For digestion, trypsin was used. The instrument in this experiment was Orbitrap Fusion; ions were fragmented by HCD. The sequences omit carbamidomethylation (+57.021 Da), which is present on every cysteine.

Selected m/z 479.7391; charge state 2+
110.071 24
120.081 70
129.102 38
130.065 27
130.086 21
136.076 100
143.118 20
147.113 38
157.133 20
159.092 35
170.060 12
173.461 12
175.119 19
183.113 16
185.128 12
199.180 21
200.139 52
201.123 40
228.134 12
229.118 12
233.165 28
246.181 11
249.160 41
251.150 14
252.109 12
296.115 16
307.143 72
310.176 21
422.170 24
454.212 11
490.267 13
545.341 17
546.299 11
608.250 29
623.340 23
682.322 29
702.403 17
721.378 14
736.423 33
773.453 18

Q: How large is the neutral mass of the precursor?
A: It is 957.464 Da, since (m/z − 1.00728) × 2 gives that value.

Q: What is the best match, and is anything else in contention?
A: YLDLFCK (fairly confident)

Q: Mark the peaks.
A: immonium F = 120.081, y1-H2O = 129.102, y1-NH3 = 130.086, immonium Y = 136.076, y1 = 147.113, a2 = 249.160, y2 = 307.143, y3 = 454.212, y5 = 682.322

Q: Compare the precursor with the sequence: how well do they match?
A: The deviation from the calculated m/z of 479.7388 is +0.7 ppm.

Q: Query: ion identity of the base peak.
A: Assignment for m/z 136.076: immonium Y, i.e. the immonium ion of tyrosine.

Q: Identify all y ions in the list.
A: y1, y2, y3 and y5.

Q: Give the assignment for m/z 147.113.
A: The identity of the m/z 147.113 peak is y1: the last residue (K), charge 1+.